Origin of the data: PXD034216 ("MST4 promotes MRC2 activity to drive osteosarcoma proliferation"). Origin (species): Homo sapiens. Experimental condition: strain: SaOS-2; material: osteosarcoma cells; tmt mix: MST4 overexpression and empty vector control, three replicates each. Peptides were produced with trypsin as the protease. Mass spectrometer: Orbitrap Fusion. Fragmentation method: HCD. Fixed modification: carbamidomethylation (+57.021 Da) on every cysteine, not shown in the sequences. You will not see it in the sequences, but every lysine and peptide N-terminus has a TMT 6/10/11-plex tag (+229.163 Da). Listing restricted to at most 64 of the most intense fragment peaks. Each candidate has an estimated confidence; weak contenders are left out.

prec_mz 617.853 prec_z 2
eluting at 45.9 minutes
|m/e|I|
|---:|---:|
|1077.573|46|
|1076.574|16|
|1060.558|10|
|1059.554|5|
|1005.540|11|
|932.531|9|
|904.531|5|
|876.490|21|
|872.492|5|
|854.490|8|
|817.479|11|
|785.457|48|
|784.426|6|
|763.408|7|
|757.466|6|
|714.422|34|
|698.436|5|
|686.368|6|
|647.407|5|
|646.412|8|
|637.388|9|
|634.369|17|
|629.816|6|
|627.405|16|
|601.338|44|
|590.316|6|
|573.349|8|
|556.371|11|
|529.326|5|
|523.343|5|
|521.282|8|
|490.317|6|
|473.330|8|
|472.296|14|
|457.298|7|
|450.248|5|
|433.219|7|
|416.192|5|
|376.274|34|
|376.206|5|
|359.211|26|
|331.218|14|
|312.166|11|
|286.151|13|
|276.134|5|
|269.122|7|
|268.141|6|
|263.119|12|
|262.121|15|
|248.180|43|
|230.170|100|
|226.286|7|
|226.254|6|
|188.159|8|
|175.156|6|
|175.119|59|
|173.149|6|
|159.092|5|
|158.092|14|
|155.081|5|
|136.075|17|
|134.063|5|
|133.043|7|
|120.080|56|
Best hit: ELELAFQR, secure, 99%
Mods: only the fixed ones
Explained intensity: 55%
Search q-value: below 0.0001
Source protein: Ankyrin repeat domain-containing protein 26 (ANKRD26, Q9UPS8)
Taxon: Homo sapiens
Precursor neutral mass: 1233.691 Da
Peaks accounted for:
120.08  imm. F
158.09  y1-NH3
175.12  y1
230.17  tag ion
276.13  int. FQ
286.15  y2-NH3
331.22  a1
359.21  b1
433.22  y3-NH3
450.25  y3
472.30  b2
521.28  y4
573.35  a3
601.34  b3
634.37  y5
714.42  b4
757.47  a5
763.41  y6
785.46  b5
876.49  y7
904.53  a6
932.53  b6